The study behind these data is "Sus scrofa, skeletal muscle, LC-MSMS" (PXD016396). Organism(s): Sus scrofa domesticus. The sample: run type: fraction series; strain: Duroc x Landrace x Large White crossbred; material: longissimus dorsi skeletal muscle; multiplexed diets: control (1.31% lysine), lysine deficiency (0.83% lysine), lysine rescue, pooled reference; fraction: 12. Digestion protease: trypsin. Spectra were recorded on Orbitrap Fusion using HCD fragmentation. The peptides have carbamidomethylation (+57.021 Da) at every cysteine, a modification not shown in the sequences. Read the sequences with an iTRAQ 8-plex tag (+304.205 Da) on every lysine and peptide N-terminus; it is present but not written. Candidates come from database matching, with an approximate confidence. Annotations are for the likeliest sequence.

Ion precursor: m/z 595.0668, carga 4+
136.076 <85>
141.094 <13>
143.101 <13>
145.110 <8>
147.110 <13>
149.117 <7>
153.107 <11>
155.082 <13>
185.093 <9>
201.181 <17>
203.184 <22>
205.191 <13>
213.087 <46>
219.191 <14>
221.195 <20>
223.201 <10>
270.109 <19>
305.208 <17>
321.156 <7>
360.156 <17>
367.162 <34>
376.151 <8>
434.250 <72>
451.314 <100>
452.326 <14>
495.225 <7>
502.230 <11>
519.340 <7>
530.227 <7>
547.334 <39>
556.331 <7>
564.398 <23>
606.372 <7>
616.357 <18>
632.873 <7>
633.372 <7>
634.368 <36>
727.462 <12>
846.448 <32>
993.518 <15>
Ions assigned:
m/z 136.08: Y immonium
m/z 155.08: internal PG
m/z 185.09: internal SP
m/z 213.09: internal PD
m/z 270.11: internal GPD
m/z 305.21: intact tag
m/z 367.16: internal PGPD
m/z 376.15: internal PDY
m/z 434.25: b1
m/z 451.31: y1
m/z 519.34: a2
m/z 547.33: b2
m/z 564.40: y2
m/z 606.37: a3
m/z 616.36: b3-H2O
m/z 634.37: b3
m/z 727.46: y3
m/z 846.45: b5
m/z 993.52: b6
Proposed sequence: ELSPDFYQPGPDYIK
Chance of being right: 0.99
Intensity explained: 71% | Bonds covered: 8 of 14 | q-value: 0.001 | Measured neutral mass: 2376.238 Da | Stretches of unproven order: P4-D5, Y7-D12